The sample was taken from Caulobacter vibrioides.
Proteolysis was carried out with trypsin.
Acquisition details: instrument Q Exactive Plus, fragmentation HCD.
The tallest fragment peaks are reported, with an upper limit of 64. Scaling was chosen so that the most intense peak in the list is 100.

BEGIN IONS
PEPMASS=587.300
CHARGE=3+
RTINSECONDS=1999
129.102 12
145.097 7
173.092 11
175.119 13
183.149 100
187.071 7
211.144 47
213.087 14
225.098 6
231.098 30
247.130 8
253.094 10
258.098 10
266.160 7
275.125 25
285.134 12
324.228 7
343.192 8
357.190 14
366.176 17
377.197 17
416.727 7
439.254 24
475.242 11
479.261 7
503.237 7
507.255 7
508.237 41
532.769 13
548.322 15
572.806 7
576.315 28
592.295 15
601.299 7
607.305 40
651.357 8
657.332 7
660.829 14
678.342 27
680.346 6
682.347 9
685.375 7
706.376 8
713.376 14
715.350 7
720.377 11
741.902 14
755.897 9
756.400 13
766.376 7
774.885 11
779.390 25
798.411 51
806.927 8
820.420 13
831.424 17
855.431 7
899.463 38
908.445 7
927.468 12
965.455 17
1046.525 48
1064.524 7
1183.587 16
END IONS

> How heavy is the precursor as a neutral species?
With 1.00728 as the proton mass, (m/z − 1.00728) × 3 = 1758.878 Da.

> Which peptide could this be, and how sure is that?
HKLTSDLGETAVMAMR (99%)

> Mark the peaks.
175.119 = y1 | 266.160 = b2 | 377.197 = y3 | 508.237 = y4 | 532.769 = b10-H2O²⁺ | 607.305 = y5 | 678.342 = y6 | 682.347 = b6 | 779.390 = y7 | 965.455 = y9

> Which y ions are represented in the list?
y1, y3, y4, y5, y6, y7 and y9.

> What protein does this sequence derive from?
beta-glucosidase (CCNA_03149, A0A0H3CBJ4), residues 354 to 369.

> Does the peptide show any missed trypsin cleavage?
Total missed: 1 (after K2).

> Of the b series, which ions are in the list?
b2 and b6.